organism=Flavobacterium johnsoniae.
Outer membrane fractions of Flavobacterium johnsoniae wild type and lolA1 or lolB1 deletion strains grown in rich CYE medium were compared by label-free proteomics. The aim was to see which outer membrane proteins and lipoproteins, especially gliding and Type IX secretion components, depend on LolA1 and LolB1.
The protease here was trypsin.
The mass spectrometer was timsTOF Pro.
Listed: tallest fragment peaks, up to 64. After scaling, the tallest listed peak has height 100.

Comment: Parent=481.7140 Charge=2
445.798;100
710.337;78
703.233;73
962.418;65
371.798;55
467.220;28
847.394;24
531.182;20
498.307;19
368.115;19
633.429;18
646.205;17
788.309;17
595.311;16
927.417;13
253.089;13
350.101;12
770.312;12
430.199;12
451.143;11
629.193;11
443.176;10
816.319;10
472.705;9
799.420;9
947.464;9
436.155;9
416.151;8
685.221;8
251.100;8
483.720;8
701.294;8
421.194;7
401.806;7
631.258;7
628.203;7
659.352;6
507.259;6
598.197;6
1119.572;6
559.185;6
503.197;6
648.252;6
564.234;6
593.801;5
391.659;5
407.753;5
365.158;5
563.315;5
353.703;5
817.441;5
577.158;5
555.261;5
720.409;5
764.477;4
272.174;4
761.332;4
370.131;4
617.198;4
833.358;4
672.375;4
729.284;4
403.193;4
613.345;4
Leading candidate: DHDYDGIK
Confidence in the match: 0.99
PTMs: none | Formula: C41H59N11O16 | Monoisotopic mass: 961.4141 Da | Explained intensity: 41% | Cleavages seen: 7 of 7 | Measured neutral mass: 961.413 Da | Termini: one end was not made by the enzyme | Stretches of unproven order: none
Fragment assignments:
595.311	y5
710.337	y6
847.394	y7
253.089	b2
368.115	b3
531.182	b4
646.205	b5
703.233	b6
816.319	b7
628.203	b5-H2O
685.221	b6-H2O
472.705	parent-H2O++
962.418	parent
451.143	internal-DYDG